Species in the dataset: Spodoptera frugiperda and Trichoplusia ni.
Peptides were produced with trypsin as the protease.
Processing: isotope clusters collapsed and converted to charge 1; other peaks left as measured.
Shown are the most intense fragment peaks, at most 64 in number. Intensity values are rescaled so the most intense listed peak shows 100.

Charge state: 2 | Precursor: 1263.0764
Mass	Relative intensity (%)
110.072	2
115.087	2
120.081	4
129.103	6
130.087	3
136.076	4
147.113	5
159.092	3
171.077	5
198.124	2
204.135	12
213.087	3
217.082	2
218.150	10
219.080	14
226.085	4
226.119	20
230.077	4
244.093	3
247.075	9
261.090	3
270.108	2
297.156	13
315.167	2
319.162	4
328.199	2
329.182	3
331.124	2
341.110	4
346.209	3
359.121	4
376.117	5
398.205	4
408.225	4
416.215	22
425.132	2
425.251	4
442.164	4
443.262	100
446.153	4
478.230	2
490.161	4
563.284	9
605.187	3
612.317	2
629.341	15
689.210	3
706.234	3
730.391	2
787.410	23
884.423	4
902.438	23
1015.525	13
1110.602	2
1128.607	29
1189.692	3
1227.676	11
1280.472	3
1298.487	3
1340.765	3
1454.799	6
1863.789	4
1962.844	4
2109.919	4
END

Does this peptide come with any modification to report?
Negative.

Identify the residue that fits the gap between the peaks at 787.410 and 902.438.
Peak-to-peak difference 115.028; matches aspartate (D), residue mass 115.027.

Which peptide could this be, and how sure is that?
- DMENDTDSYNLVLIDGTWPQAK, very high

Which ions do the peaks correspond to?
y1-H2O: 129.10
y1-NH3: 130.09
imm. Y: 136.08
y1: 147.11
imm. W: 159.09
internal-PQ-CO: 198.12
internal-DT: 217.08
y2: 218.15
a2: 219.08
internal-PQ: 226.12
internal-ND: 230.08
internal-EN: 244.09
b2: 247.08
internal-ME: 261.09
internal-PQA: 297.16
y3-H2O: 328.20
y3-NH3: 329.18
internal-NDT: 331.12
internal-END-H2O: 341.11
y3: 346.21
internal-END: 359.12
b3: 376.12
y4-H2O: 425.25
y4: 443.26
internal-NDTD: 446.15
internal-SYNL: 478.23
b4: 490.16
b5: 605.19
y5-NH3: 612.32
y5: 629.34
b6-NH3: 689.21
b6: 706.23
y6: 730.39
y7: 787.41
y8-H2O: 884.42
y8: 902.44
y9: 1015.53
y10-H2O: 1110.60
y10: 1128.61
y11: 1227.68
b11-H2O: 1280.47
b11: 1298.49
y12: 1340.77
y13: 1454.80